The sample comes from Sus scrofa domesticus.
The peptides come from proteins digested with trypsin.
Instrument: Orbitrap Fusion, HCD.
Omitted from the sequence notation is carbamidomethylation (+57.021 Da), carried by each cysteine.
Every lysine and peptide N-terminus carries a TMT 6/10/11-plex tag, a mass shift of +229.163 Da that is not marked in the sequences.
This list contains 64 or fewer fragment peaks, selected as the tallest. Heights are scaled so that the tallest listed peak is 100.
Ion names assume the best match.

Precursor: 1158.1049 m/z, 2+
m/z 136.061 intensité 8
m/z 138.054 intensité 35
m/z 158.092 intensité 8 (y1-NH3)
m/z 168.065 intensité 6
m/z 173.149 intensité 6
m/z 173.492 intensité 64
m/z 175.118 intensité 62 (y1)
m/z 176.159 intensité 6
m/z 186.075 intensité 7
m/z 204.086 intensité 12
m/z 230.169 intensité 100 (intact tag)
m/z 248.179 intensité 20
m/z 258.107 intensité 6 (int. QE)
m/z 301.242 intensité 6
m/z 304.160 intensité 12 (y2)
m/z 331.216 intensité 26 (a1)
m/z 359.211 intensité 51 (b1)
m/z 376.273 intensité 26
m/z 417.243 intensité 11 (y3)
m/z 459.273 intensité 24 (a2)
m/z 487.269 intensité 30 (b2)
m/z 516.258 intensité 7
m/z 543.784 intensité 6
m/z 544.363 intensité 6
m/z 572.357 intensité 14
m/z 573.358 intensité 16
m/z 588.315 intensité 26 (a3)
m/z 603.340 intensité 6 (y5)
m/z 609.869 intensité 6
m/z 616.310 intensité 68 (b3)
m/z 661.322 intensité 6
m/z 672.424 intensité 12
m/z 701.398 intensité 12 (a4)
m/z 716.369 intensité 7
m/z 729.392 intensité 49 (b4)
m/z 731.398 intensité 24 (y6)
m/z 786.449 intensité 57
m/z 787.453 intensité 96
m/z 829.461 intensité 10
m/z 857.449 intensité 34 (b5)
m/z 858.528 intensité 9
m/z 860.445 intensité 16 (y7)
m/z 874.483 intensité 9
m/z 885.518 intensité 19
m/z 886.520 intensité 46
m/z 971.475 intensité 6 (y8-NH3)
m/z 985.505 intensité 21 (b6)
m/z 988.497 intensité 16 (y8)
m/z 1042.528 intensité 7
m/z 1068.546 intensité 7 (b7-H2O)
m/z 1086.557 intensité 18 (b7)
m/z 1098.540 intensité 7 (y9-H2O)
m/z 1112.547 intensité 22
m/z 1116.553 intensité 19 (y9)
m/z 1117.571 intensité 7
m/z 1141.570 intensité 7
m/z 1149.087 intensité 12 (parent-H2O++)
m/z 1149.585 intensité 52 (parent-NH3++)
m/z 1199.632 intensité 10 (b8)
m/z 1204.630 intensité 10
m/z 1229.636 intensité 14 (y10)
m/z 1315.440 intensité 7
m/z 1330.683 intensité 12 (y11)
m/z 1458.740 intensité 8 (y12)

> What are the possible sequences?
EQELQQTLQQEQSVLER
Probability correct: 99%
Not ruled out: n/a

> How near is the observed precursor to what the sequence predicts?
The theoretical value, m/z 1158.1057, yields a relative error of -0.7 ppm.